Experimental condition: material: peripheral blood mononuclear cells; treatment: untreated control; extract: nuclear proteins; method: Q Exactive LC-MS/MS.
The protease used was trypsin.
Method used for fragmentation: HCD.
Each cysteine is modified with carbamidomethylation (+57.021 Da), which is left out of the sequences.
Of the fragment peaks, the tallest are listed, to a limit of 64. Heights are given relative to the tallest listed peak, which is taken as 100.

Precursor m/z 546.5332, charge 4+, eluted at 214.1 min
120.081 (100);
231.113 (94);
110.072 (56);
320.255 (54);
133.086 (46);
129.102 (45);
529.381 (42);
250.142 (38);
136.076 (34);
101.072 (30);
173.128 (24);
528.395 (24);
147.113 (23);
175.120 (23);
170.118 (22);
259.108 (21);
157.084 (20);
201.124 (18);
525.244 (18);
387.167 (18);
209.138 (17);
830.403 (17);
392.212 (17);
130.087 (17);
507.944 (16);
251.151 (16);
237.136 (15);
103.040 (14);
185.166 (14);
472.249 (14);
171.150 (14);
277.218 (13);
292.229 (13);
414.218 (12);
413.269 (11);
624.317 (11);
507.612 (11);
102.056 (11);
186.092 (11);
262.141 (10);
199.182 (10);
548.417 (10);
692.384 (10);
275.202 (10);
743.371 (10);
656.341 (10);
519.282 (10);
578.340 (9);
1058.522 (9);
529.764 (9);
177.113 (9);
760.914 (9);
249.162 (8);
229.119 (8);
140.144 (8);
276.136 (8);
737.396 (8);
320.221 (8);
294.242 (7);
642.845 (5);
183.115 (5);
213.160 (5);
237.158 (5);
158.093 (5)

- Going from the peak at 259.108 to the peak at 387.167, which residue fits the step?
  Subtraction gives 128.059, which matches the residue mass of glutamine (Q) (128.059).

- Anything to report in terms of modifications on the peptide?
  Yep: cyclisation to pyroglutamate on the N-terminus.

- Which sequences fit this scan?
  (pyro)-QFQYLHVLLDLSSHEKDK
Reliability: very high

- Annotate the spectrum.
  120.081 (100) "imm(F)";
231.113 (94) "a(2)";
110.072 (56) "imm(H)";
320.255 (54) "unknown";
133.086 (46) "unknown";
129.102 (45) "y(1)-H2O";
529.381 (42) "unknown";
250.142 (38) "unknown";
136.076 (34) "imm(Y)";
101.072 (30) "imm(Q)";
173.128 (24) "unknown";
528.395 (24) "unknown";
147.113 (23) "y(1)";
175.120 (23) "unknown";
170.118 (22) "unknown";
259.108 (21) "b(2)";
157.084 (20) "unknown";
201.124 (18) "unknown";
525.244 (18) "unknown";
387.167 (18) "b(3)";
209.138 (17) "unknown";
830.403 (17) "y(7)";
392.212 (17) "unknown";
130.087 (17) "y(1)-NH3";
507.944 (16) "y(13)+++ isotope";
251.151 (16) "unknown";
237.136 (15) "unknown";
103.040 (14) "unknown";
185.166 (14) "unknown";
472.249 (14) "y(8)++";
171.150 (14) "unknown";
277.218 (13) "unknown";
292.229 (13) "unknown";
414.218 (12) "YLH internal";
413.269 (11) "unknown";
624.317 (11) "unknown";
507.612 (11) "y(13)+++";
102.056 (11) "imm(E)";
186.092 (11) "unknown";
262.141 (10) "y(2)";
199.182 (10) "unknown";
548.417 (10) "unknown";
692.384 (10) "y(12)++";
275.202 (10) "unknown";
743.371 (10) "y(6)";
656.341 (10) "y(5)";
519.282 (10) "y(4)";
578.340 (9) "unknown";
1058.522 (9) "y(9)";
529.764 (9) "y(9)++";
177.113 (9) "unknown";
760.914 (9) "y(13)++";
249.162 (8) "unknown";
229.119 (8) "unknown";
140.144 (8) "unknown";
276.136 (8) "unknown";
737.396 (8) "unknown";
320.221 (8) "unknown";
294.242 (7) "unknown";
642.845 (5) "y(11)++";
183.115 (5) "unknown";
213.160 (5) "unknown";
237.158 (5) "unknown";
158.093 (5) "unknown"

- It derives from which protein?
  Symplekin (SYMPK, Q92797), residues 710 to 727.